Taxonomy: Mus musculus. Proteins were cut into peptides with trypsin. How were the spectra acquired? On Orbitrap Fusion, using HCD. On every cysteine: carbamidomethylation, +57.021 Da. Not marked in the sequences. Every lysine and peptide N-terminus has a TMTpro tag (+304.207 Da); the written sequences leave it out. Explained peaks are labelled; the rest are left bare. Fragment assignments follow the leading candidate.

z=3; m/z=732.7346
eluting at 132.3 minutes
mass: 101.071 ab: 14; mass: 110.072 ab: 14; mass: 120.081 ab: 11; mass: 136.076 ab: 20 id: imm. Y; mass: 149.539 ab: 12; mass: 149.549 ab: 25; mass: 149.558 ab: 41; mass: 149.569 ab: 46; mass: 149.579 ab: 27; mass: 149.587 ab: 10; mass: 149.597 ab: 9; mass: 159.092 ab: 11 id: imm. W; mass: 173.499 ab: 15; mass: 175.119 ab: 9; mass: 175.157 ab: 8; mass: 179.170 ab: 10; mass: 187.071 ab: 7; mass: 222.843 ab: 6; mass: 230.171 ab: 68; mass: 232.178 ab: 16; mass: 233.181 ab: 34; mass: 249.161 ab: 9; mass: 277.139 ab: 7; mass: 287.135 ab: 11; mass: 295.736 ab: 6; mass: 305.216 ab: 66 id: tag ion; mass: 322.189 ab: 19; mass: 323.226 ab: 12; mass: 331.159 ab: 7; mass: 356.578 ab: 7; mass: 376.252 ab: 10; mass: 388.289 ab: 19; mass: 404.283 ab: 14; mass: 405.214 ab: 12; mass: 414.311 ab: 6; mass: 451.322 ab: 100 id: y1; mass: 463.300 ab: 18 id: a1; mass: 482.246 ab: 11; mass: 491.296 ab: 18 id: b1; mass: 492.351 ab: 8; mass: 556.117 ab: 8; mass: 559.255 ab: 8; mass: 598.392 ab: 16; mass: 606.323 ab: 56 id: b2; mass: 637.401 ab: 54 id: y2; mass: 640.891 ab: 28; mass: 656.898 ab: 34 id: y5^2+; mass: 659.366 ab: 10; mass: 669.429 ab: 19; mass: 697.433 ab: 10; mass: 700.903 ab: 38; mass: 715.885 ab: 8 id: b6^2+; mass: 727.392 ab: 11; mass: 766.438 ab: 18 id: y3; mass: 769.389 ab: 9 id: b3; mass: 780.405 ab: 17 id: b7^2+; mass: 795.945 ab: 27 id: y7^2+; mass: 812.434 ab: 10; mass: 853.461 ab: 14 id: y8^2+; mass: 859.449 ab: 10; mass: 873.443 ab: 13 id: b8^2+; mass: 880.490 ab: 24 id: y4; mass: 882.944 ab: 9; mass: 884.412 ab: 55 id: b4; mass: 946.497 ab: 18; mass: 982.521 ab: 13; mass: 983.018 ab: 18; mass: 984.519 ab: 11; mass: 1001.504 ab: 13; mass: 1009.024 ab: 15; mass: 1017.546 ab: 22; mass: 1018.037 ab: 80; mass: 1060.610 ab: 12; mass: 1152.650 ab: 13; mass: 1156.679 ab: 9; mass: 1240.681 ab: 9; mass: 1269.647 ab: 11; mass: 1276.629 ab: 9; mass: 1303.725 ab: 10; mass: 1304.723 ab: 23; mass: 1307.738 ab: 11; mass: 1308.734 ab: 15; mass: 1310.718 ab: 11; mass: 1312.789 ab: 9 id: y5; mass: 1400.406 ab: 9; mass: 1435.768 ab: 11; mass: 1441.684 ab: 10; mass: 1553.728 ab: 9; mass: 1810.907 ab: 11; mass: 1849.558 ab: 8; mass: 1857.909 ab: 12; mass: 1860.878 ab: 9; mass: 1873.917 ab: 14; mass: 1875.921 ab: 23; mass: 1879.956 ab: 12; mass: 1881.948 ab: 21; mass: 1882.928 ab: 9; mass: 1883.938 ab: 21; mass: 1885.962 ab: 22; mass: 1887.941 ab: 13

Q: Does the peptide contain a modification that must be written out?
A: None to report.

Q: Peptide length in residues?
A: 9 residues long.

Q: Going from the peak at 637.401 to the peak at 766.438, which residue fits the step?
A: A difference of 129.037 is observed; it matches glutamate (E), residue mass 129.043.

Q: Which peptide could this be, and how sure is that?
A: WDYDKNEWK
Posterior probability: 0.99

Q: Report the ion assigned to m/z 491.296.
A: The annotation at m/z 491.296 is b1, which stands for the first residue (W), charge 1+.